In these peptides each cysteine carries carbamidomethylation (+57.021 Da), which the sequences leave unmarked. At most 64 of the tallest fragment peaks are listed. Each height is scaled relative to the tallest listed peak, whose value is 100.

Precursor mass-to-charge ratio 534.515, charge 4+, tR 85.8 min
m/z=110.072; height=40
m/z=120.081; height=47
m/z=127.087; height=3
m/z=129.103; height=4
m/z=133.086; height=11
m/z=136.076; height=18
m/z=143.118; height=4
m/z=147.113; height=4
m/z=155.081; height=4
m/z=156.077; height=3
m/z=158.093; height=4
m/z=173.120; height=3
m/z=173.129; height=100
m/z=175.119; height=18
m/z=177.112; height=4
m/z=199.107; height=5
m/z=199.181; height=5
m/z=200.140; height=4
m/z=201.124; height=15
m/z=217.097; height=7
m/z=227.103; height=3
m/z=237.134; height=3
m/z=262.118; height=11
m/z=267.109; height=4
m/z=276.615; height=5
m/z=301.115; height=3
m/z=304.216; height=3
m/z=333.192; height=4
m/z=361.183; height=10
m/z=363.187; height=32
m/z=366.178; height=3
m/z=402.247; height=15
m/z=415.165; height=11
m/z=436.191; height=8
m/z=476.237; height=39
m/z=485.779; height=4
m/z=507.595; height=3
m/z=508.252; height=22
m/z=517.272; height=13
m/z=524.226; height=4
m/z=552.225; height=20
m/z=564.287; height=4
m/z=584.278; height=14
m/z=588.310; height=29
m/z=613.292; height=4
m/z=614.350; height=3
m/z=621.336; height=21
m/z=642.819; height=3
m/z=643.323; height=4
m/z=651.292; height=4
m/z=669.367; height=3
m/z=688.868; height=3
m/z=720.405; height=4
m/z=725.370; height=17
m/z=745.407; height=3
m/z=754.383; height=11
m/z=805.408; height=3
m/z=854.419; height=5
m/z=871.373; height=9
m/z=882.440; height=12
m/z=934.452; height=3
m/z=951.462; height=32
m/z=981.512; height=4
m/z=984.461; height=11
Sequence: SLPGMEHVYGIPEHADNLR (almost certain, 99%)
Modified residues: none | Elemental formula: C93H143N27O29S | Calculated mass: 2134.0266 Da | Share of listed intensity explained: 62% | Protein match: Neutral alpha-glucosidase AB (GANAB, Q14697) | Measured neutral mass: 2134.031 Da | Peptide ends: one end was not made by the enzyme | Order taken from the database: S1-L2, G4-E6, H7-V8, Y9-I11, N17-L18
Fragment annotation:
m/z=110.072; height=40; annotation=Imm-H
m/z=120.081; height=47; annotation=unknown
m/z=127.087; height=3; annotation=PG-CO internal
m/z=129.103; height=4; annotation=unknown
m/z=133.086; height=11; annotation=unknown
m/z=136.076; height=18; annotation=Imm-Y
m/z=143.118; height=4; annotation=unknown
m/z=147.113; height=4; annotation=unknown
m/z=155.081; height=4; annotation=PG internal
m/z=156.077; height=3; annotation=unknown
m/z=158.093; height=4; annotation=y1-NH3
m/z=173.120; height=3; annotation=unknown
m/z=173.129; height=100; annotation=a2
m/z=175.119; height=18; annotation=y1
m/z=177.112; height=4; annotation=unknown
m/z=199.107; height=5; annotation=PE-CO internal
m/z=199.181; height=5; annotation=unknown
m/z=200.140; height=4; annotation=unknown
m/z=201.124; height=15; annotation=b2
m/z=217.097; height=7; annotation=unknown
m/z=227.103; height=3; annotation=PE internal
m/z=237.134; height=3; annotation=HV internal
m/z=262.118; height=11; annotation=unknown
m/z=267.109; height=4; annotation=EH internal
m/z=276.615; height=5; annotation=unknown
m/z=301.115; height=3; annotation=ADN internal
m/z=304.216; height=3; annotation=unknown
m/z=333.192; height=4; annotation=unknown
m/z=361.183; height=10; annotation=unknown
m/z=363.187; height=32; annotation=y6++
m/z=366.178; height=3; annotation=EHV internal
m/z=402.247; height=15; annotation=y3
m/z=415.165; height=11; annotation=PGME internal
m/z=436.191; height=8; annotation=unknown
m/z=476.237; height=39; annotation=y8++
m/z=485.779; height=4; annotation=unknown
m/z=507.595; height=3; annotation=y13+++
m/z=508.252; height=22; annotation=unknown
m/z=517.272; height=13; annotation=y4
m/z=524.226; height=4; annotation=unknown
m/z=552.225; height=20; annotation=PGMEH internal
m/z=564.287; height=4; annotation=unknown
m/z=584.278; height=14; annotation=unknown
m/z=588.310; height=29; annotation=y5
m/z=613.292; height=4; annotation=y16+++
m/z=614.350; height=3; annotation=unknown
m/z=621.336; height=21; annotation=unknown
m/z=642.819; height=3; annotation=y11++
m/z=643.323; height=4; annotation=y11++ isotope
m/z=651.292; height=4; annotation=PGMEHV internal
m/z=669.367; height=3; annotation=unknown
m/z=688.868; height=3; annotation=unknown
m/z=720.405; height=4; annotation=unknown
m/z=725.370; height=17; annotation=y6
m/z=745.407; height=3; annotation=unknown
m/z=754.383; height=11; annotation=unknown
m/z=805.408; height=3; annotation=unknown
m/z=854.419; height=5; annotation=y7
m/z=871.373; height=9; annotation=unknown
m/z=882.440; height=12; annotation=unknown
m/z=934.452; height=3; annotation=unknown
m/z=951.462; height=32; annotation=y8
m/z=981.512; height=4; annotation=unknown
m/z=984.461; height=11; annotation=unknown

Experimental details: The sample originates from Homo sapiens. enzyme=trypsin. Which instrument and fragmentation? Q Exactive HF and HCD.